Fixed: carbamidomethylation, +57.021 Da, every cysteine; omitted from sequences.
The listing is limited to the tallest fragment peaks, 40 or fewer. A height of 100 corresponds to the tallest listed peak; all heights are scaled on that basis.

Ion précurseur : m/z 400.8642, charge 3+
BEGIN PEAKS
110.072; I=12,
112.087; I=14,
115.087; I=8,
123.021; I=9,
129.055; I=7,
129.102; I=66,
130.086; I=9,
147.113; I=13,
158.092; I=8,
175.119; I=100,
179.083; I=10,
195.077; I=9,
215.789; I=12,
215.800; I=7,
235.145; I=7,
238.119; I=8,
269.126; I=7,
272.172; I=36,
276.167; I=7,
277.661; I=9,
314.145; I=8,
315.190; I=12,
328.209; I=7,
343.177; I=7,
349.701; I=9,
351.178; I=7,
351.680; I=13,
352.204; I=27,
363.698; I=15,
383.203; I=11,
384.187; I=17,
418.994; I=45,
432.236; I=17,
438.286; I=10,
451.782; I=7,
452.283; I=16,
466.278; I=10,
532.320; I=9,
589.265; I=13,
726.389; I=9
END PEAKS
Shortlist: not identified

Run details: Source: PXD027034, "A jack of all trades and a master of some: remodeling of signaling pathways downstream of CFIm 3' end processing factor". The analysed material came from Homo sapiens. Experimental condition: material: cultured cells (cell line). The experiment used Q Exactive HF as its mass spectrometer.